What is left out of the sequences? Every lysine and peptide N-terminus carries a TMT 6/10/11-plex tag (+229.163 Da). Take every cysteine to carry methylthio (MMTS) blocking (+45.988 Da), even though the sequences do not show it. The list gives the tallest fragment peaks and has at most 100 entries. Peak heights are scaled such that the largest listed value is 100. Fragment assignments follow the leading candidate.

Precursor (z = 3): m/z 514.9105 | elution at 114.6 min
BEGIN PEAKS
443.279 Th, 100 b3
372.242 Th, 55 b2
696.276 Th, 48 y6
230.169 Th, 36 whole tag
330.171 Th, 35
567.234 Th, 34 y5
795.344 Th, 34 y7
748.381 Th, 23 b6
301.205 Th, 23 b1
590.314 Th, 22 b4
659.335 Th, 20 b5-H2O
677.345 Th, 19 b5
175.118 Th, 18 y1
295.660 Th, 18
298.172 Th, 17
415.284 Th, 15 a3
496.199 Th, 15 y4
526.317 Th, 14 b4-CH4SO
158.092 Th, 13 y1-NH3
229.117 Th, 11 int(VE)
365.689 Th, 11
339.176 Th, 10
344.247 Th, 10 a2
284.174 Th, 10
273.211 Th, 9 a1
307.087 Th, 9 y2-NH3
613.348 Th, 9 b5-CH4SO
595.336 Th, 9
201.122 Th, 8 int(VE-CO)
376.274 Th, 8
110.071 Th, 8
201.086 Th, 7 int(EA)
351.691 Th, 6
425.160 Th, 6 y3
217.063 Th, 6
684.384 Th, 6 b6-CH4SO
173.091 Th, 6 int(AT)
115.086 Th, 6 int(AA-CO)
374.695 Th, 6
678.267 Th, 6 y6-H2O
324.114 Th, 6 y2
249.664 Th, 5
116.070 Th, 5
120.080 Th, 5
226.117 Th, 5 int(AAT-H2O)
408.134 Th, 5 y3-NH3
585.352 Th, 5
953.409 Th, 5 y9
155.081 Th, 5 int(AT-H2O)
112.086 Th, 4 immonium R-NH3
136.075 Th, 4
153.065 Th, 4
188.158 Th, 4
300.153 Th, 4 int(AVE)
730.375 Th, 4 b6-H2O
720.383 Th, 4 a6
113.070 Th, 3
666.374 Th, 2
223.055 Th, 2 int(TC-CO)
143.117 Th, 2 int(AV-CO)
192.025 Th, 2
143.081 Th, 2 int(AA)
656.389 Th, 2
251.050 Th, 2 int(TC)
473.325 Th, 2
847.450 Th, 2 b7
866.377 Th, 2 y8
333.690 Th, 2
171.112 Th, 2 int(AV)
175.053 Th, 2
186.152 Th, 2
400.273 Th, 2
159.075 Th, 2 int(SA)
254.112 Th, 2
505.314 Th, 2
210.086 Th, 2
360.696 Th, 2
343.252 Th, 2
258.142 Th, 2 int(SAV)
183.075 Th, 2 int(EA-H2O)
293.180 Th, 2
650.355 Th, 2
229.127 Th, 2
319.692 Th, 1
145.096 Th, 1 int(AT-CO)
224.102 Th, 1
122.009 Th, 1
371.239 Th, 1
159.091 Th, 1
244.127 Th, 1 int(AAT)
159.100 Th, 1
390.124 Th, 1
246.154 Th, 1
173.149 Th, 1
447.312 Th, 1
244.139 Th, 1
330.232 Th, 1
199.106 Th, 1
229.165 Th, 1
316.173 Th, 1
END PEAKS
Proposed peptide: AAAM[Oxidation]SAVEAATCR (0.99)
Mods: oxidation on M4
Theoretical neutral mass: 1541.7203 Da
Precursor mass error: -6.9 ppm
Share of listed intensity explained: 74%
Bond coverage: 12 of 12
Order not fixed by the main ion series: none

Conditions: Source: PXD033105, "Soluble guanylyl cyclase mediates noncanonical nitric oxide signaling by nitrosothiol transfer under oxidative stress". Organisms in this study: Mus musculus and Rattus norvegicus. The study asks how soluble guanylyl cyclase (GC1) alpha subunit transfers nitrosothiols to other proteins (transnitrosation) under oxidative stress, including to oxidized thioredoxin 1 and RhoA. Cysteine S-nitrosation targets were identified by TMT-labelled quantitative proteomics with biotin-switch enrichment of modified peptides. Proteolytic enzyme: trypsin. MS/MS acquired on Q Exactive HF.